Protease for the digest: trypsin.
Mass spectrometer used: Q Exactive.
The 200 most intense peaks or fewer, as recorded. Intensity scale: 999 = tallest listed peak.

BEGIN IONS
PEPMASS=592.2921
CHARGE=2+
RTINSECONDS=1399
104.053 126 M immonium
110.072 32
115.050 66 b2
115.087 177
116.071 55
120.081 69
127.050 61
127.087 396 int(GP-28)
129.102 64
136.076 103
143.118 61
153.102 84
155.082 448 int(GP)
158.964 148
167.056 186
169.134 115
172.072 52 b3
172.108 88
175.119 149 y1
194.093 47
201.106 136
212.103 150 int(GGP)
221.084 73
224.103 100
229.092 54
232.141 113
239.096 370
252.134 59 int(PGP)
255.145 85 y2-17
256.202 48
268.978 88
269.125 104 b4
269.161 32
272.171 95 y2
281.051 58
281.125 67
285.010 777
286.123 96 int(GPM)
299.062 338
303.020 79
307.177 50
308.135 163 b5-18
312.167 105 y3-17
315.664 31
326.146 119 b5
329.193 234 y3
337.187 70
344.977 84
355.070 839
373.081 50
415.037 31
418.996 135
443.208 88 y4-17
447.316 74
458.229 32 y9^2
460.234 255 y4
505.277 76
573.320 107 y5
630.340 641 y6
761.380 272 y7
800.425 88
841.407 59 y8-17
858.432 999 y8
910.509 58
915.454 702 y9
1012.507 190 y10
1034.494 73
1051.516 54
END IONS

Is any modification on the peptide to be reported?
Modifications to report: none.

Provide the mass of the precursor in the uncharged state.
By the relation M = (m/z − 1.00728) × 2, M is 1182.570 Da.

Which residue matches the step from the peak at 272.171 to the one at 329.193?
Between the peaks lies a gap of 57.022, matching glycine (G), for which the residue mass is 57.021.

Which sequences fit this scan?
GGGPGPMGLMGPR [confident, 99%]

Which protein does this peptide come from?
Collagen type I alpha 2 chain (COL1A2, F6RTI8), residues 85 to 97.

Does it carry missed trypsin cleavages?
Missed cleavages: none.

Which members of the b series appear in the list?
b2, b3, b4 and b5.